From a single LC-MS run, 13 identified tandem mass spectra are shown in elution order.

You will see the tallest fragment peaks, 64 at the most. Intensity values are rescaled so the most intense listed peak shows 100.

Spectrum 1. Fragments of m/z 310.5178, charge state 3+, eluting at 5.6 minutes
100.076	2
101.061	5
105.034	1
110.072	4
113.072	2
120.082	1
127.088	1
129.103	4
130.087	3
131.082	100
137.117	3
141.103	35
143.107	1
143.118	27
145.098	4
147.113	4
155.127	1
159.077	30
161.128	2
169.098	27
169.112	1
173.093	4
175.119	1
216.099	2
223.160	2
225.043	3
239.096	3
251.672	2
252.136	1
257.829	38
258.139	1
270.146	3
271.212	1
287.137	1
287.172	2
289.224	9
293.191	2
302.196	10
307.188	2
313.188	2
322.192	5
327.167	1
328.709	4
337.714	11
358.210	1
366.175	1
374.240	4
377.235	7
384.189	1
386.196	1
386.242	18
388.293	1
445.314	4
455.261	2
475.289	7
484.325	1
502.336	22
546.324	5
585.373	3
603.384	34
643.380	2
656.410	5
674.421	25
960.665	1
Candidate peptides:
  APSATGK(+8)GPK(+8), near certain
Elemental formula: C27[13C]12H68N8[15N]4O13
Precursor error: +0.3 ppm
Stretches of unproven order: A1-P2, K7-P9
Annotated peaks:
137.117 y1-H2O
141.103 a2
155.127 y1
169.098 b2
223.160 y4 2+
251.672 y5 2+
293.191 y6-H2O 2+
302.196 y6 2+
327.167 b4
328.709 y7-H2O 2+
337.714 y7 2+
445.314 y4
502.336 y5
585.373 y6-H2O
603.384 y6
656.410 y7-H2O
674.421 y7

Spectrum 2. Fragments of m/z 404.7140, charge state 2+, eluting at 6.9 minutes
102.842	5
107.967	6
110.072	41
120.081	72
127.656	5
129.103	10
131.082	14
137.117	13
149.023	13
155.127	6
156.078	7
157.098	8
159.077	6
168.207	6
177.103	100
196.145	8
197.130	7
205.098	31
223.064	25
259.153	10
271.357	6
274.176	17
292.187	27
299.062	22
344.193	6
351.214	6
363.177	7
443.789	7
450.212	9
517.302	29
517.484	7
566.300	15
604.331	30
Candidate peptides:
  GFSPQHK(+8), very likely
Elemental formula: C30[13C]6H53N9[15N]2O10
Precursor error: +1.9 ppm
Stretches of unproven order: G1-F2, P4-Q5
Annotated peaks:
110.072 imm. H
120.081 imm. F
137.117 y1-H2O
155.127 y1
177.103 a2
205.098 b2
259.153 y4 2+
274.176 y2-H2O
292.187 y2
363.177 internal-PQH
450.212 internal-SPQH
517.302 y4
604.331 y5

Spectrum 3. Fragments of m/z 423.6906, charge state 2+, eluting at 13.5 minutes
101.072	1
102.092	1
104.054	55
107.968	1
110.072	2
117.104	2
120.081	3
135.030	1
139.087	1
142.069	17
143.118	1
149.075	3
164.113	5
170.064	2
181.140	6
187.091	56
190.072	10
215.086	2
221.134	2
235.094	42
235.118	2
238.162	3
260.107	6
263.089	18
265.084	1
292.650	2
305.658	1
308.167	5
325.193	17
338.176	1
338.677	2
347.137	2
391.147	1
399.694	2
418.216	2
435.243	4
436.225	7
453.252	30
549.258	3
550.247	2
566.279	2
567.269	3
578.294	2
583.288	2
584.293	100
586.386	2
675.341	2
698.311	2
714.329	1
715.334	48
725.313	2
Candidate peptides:
  MMMQSGR(+6), near certain
Elemental formula: C25[13C]6H57N11O10S3
Precursor error: +1.6 ppm
Stretches of unproven order: none
Annotated peaks:
101.072 imm. Q
104.054 imm. M
164.113 y1-NH3
181.140 y1
221.134 y2-NH3
235.094 a2
238.162 y2
260.107 internal-MQ
263.089 b2
292.650 y5 2+
308.167 y3-NH3
325.193 y3
347.137 internal-MQS
391.147 internal-MMQ
435.243 y4-H2O
436.225 y4-NH3
453.252 y4
566.279 y5-H2O
567.269 y5-NH3
584.293 y5
698.311 y6-NH3
715.334 y6

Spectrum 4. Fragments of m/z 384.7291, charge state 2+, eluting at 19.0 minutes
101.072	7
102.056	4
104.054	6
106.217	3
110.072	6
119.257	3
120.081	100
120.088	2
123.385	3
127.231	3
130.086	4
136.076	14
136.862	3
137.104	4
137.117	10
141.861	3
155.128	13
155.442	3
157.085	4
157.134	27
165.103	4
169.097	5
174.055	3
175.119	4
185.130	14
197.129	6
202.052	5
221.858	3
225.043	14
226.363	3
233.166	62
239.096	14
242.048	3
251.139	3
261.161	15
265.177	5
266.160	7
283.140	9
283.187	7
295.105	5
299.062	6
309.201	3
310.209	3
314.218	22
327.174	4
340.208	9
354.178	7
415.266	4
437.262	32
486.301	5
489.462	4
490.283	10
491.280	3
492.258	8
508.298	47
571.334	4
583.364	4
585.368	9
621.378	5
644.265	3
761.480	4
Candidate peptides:
  FIAPGQK(+8), near certain
Elemental formula: C30[13C]6H57N7[15N]2O9
Precursor error: +2.0 ppm
Stretches of unproven order: none
Annotated peaks:
101.072 imm. Q
120.081 imm. F
137.117 y1-H2O
155.128 y1
157.134 internal-IA-CO
169.097 internal-AP
185.130 internal-IA
233.166 a2
261.161 b2
265.177 y2-H2O
266.160 y2-NH3
283.140 internal-PGQ
283.187 y2
340.208 y3
354.178 internal-APGQ
437.262 y4
508.298 y5
621.378 y6

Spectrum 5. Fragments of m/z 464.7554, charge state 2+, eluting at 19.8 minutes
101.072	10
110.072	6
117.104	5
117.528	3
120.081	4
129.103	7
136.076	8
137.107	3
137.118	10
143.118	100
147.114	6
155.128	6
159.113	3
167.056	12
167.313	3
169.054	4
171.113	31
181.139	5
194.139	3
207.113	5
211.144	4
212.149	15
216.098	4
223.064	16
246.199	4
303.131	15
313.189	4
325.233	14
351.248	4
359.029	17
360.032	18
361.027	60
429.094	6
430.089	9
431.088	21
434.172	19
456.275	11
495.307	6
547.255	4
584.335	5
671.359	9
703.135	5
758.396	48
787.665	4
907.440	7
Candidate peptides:
  AVSSQMIGK(+8), near certain
Elemental formula: C32[13C]6H69N9[15N]2O13S
Precursor error: +2.5 ppm
Stretches of unproven order: A1-V2
Annotated peaks:
101.072 imm. Q
137.118 y1-H2O
143.118 a2
155.128 y1
171.113 b2
194.139 y2-H2O
212.149 y2
216.098 internal-SQ
303.131 internal-SSQ
325.233 y3
434.172 internal-SSQM
456.275 y4
584.335 y5
671.359 y6
758.396 y7

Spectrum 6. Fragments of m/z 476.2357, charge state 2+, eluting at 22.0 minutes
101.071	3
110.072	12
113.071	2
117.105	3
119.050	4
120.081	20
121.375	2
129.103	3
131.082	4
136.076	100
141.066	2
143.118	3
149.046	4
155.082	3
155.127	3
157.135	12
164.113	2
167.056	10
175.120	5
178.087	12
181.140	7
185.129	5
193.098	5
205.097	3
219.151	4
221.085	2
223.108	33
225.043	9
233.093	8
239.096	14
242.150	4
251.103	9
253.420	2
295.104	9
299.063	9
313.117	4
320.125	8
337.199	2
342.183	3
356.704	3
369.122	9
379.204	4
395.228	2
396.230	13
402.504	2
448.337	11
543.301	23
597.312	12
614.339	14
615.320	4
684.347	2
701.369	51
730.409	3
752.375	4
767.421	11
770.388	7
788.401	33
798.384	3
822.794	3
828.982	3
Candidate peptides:
  YSSAFTNR(+6), near certain
Elemental formula: C35[13C]6H60N12O14
Precursor error: +1.6 ppm
Stretches of unproven order: T6-N7
Annotated peaks:
120.081 imm. F
136.076 imm. Y
164.113 y1-NH3
181.140 y1
223.108 a2
233.093 b2-H2O
251.103 b2
320.125 b3-H2O
342.183 y6-H2O 2+
379.204 y3-NH3
396.230 y3
543.301 y4
597.312 y5-NH3
614.339 y5
684.347 y6-NH3
701.369 y6
770.388 y7-H2O
788.401 y7

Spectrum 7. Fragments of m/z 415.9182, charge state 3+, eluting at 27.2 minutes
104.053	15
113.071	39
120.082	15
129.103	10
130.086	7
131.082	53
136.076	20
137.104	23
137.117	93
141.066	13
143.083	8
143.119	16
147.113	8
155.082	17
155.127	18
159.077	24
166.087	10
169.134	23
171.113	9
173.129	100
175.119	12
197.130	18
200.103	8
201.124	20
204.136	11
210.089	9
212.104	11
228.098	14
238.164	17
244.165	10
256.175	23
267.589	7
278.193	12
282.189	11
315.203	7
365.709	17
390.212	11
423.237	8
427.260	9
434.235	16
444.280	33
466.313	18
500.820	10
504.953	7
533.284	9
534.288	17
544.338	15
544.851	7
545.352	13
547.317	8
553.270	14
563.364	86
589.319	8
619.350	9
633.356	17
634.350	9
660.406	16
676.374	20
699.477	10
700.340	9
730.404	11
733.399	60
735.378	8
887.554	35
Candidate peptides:
  GTSISTK(+8)PPLTK(+8), near certain
Elemental formula: C42[13C]12H96N10[15N]4O18
Precursor error: +1.3 ppm
Stretches of unproven order: G1-T2, S5-T6, P9-L10
Annotated peaks:
131.082 a2
137.117 y1-H2O
141.066 b2-H2O
155.127 y1
159.077 b2
228.098 b3-H2O
238.164 y2-H2O
256.175 y2
282.189 y5 2+
444.280 y8 2+
466.313 y4
500.820 y9 2+
544.338 y10 2+
545.352 y5-H2O
563.364 y5
699.477 y6
887.554 y8

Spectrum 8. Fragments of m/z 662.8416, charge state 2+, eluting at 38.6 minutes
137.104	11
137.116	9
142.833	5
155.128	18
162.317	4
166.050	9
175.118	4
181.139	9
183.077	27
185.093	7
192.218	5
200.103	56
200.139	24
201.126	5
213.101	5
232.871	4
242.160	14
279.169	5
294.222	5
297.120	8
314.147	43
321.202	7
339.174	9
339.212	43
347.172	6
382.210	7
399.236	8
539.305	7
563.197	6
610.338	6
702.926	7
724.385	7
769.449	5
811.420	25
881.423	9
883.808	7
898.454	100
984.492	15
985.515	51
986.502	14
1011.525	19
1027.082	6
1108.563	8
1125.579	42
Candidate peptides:
  AQNISSNANMLR(+6), near certain
Elemental formula: C46[13C]6H91N19O19S
Precursor error: +2.0 ppm
Stretches of unproven order: A1-Q2, N9-M10
Annotated peaks:
181.139 y1
183.077 b2-NH3
200.103 b2
294.222 y2
297.120 b3-NH3
314.147 b3
539.305 y4
610.338 y5
724.385 y6
811.420 y7
881.423 y8-NH3
898.454 y8
1011.525 y9
1108.563 y10-NH3
1125.579 y10

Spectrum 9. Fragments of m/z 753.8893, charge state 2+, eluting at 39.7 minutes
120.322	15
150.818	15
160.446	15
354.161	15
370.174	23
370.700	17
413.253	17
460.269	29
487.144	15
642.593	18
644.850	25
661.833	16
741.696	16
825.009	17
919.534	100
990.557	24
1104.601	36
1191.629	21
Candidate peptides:
  MSPSGGAPQTTPTLR(+6), very likely
Elemental formula: C56[13C]6H105N19O22S
Precursor error: +2.4 ppm
Stretches of unproven order: M1-S2, P8-R15
Annotated peaks:
460.269 y8 2+
644.850 y13 2+
919.534 y8
990.557 y9
1104.601 y11
1191.629 y12

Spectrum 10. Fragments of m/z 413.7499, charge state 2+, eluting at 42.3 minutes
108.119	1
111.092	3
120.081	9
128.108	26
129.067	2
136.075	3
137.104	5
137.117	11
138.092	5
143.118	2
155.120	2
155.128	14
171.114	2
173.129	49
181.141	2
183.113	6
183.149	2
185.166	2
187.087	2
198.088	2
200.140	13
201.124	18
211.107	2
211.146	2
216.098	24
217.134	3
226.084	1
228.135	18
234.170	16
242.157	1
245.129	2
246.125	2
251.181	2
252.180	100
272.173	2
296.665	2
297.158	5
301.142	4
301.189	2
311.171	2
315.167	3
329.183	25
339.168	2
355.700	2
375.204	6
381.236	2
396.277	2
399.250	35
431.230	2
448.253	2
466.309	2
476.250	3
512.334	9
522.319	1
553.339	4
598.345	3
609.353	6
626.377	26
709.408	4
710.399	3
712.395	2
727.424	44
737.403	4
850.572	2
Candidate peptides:
  VTNIFPK(+8), near certain
Elemental formula: C33[13C]6H63N7[15N]2O10
Precursor error: +1.5 ppm
Stretches of unproven order: none
Annotated peaks:
120.081 imm. F
137.117 y1-H2O
155.128 y1
173.129 a2
183.113 b2-H2O
198.088 internal-TN-H2O
200.140 internal-NI-CO
201.124 b2
216.098 internal-TN
217.134 internal-FP-CO
228.135 internal-NI
234.170 y2-H2O
245.129 internal-FP
252.180 y2
297.158 b3-H2O
311.171 internal-TNI-H2O
315.167 b3
329.183 internal-TNI
355.700 y6-NH3 2+
375.204 internal-NIF
381.236 y3-H2O
399.250 y3
476.250 internal-TNIF
512.334 y4
609.353 y5-NH3
626.377 y5
709.408 y6-H2O
710.399 y6-NH3
727.424 y6

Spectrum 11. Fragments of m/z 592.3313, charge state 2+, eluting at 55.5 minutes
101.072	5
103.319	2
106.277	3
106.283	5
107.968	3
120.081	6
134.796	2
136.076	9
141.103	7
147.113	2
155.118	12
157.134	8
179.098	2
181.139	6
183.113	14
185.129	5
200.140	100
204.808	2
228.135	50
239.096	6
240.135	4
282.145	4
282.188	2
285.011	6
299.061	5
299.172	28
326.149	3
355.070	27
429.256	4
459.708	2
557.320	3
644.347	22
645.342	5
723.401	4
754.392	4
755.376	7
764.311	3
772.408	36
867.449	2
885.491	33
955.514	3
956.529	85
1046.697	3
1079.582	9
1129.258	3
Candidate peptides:
  NIAIQSQFTR(+6), near certain
Elemental formula: C45[13C]6H84N16O16
Precursor error: +2.4 ppm
Stretches of unproven order: N1-I2
Annotated peaks:
101.072 imm. Q
120.081 imm. F
157.134 internal-IA-CO
181.139 y1
185.129 internal-IA
200.140 a2
228.135 b2
282.145 b3-NH3
282.188 y2
299.172 b3
429.256 y3
557.320 y4
644.347 y5
754.392 y6-H2O
755.376 y6-NH3
772.408 y6
885.491 y7
956.529 y8

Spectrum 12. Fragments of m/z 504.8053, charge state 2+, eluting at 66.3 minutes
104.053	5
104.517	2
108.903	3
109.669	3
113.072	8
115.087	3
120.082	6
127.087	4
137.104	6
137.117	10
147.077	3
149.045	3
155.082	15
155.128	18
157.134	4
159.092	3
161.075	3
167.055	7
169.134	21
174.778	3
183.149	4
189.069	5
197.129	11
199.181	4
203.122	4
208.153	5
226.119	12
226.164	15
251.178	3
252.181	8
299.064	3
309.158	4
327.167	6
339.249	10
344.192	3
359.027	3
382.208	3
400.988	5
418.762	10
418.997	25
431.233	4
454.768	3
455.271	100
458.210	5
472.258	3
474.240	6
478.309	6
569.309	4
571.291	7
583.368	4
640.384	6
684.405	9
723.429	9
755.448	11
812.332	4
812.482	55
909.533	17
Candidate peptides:
  VPGATMLLAK(+8), near certain
Elemental formula: C39[13C]6H81N9[15N]2O12S
Precursor error: +3.1 ppm
Stretches of unproven order: G3-T5, M6-L7
Annotated peaks:
104.053 imm. M
127.087 internal-PG-CO
137.117 y1-H2O
155.082 internal-PG
155.128 y1
169.134 a2
197.129 b2
208.153 y2-H2O
226.119 internal-PGA
226.164 y2
327.167 internal-PGAT
339.249 y3
455.271 y9 2+
458.210 internal-PGATM
571.291 internal-PGATML
583.368 y5
812.482 y8
909.533 y9

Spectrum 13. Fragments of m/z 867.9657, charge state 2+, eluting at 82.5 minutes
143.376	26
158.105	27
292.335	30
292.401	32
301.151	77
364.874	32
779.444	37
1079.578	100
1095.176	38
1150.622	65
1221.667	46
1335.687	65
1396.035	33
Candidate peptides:
  SVNVNAASGGVQNSGIVR(+6), very likely
Elemental formula: C64[13C]6H121N25O26
Precursor error: +3.0 ppm
Stretches of unproven order: S1-N3, S8-V11, Q12-R18
Annotated peaks:
301.151 b3
779.444 y7
1079.578 y11
1150.622 y12
1221.667 y13
1335.687 y14

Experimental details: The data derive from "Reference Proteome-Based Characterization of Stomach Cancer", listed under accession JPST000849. Sample organism: Homo sapiens. Gastric cancer cell lysates mixed with a heavy SILAC-labelled reference proteome, digested, peptides fractionated, and fractions analysed by LC-MS/MS on a Q Exactive. Conditions of this sample: strain: MKN-74; material: cells; health: stomach cancer; fraction: fraction 7. Proteolytic enzyme: trypsin. MS2 spectra: HCD, acquired on Q Exactive.